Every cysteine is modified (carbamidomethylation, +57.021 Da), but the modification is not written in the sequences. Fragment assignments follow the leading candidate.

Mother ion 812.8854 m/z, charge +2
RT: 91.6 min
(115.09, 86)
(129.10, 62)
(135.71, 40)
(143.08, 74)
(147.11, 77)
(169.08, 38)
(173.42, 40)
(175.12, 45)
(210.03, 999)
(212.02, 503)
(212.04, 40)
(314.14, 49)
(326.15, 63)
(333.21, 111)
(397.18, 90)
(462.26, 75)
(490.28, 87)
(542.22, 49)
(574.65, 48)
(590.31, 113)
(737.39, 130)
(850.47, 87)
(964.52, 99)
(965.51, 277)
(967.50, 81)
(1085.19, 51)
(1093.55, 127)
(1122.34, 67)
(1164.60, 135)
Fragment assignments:
y_1+ +K: 147.11
y_3+ +SV: 333.21
y_4+ +E: 462.26
y_5+ +Q: 590.31
y_6+ +F: 737.39
y_7+ +L: 850.47
y_8+ +N: 964.52
y_9+ +E: 1093.55
y_10+ +A: 1164.60
b_2+ +AA: 143.08
b_5+ +GGG: 314.14
y_1-H2O+: 129.10
b_6-CH4SO+: 397.18
a_2+: 115.09
ID: AAGGGM(ox)AENLFQESVK 99%
Formula: C68H109N19O25S; Theoretical neutral mass: 1623.7563 Da; Mass error: -0.0 ppm; Intensity explained: 35%; Cleavages seen: 11 of 15; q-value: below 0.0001; From protein: Uncharacterized protein (LtaPh_1504100, A0A640KC04); Location: 646-661; Organism: Leishmania tarentolae

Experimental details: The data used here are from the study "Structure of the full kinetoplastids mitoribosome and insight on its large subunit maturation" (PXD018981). Species listed for the study: Leishmania tarentolae and Trypanosoma cruzi cruzi. The peptides result from digestion with trypsin. Source instrument: Q Exactive.